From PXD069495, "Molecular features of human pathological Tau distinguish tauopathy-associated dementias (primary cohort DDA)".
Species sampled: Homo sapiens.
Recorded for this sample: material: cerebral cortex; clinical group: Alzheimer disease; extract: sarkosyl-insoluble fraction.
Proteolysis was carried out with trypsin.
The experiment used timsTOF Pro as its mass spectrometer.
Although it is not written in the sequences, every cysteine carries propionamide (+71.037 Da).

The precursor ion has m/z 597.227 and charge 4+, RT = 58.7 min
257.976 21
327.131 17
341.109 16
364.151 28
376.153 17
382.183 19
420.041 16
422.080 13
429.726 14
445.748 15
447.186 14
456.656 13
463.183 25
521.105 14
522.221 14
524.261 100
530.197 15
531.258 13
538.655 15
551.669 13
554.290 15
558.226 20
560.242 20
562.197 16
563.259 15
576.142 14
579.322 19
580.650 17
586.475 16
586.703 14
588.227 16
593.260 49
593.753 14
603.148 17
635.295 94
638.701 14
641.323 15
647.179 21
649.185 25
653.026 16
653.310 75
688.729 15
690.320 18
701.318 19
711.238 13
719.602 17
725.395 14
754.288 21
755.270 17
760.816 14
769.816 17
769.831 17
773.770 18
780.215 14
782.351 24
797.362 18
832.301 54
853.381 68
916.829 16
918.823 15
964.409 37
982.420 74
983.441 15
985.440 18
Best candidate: no confident match
Precursor neutral mass: 2384.879 Da